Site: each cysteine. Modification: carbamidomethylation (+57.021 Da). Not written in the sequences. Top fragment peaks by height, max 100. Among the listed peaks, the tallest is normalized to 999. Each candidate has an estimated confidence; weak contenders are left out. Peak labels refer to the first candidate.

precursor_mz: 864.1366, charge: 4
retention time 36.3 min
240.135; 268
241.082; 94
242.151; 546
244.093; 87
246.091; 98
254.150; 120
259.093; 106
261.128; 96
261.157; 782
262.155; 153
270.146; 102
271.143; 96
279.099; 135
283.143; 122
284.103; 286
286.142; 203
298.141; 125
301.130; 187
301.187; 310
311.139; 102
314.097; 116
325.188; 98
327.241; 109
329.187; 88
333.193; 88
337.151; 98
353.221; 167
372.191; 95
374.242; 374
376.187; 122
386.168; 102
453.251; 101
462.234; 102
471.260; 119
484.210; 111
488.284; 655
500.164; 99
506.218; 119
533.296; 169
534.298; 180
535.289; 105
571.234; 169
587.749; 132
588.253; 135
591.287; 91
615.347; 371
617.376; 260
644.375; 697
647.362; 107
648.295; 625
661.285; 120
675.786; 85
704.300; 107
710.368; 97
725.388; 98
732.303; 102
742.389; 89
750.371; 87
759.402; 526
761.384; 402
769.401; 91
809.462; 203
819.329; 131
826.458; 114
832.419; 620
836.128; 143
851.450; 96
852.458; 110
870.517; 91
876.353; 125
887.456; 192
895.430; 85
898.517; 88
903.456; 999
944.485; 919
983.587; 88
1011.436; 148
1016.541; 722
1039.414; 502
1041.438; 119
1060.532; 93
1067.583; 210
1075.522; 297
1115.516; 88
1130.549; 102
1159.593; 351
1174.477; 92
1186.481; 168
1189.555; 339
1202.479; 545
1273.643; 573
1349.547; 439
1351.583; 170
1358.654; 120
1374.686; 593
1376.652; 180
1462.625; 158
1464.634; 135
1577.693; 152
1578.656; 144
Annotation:
261.16,y3 +GGK
374.24,y4 +L
488.28,y5 +N
644.38,y7 +GV
759.40,y8 +D
887.46,y9 +Q
944.49,y10 +G
1075.52,y11 +M
279.10,b2 +YD
732.30,b6
819.33,b7 +S
876.35,b8 +G
1039.41,b9 +Y
1202.48,b10 +Y
1349.55,b11 +F
1462.63,b12 +I
471.26,y5-17
704.30,a6
1174.48,a10
271.14,internal GVN
286.14,internal EGV
376.19,internal FID
386.17,internal DGVN
Peptide call: YDQTSHSGYYFIDSEEGVWNMGQDGVNLGGK
Probability correct: 99%
Could also be: none
Modifications: none
Explained intensity: 34%
Cleavages seen: 16 of 30
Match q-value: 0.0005
Protein's organism: Nitrospira moscoviensis

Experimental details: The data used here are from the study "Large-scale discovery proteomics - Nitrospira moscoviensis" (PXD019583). Source organism: Nitrospira moscoviensis. Experimental condition: strain: M-1; genome: NZ_CP011801.1; material: cells; medium: NOB mineral salts medium with nitrite; setting: membrane bioreactor, steady state; extract: membrane protein fraction (DDM solubilised). Digest: trypsin. Instrument | Q Exactive.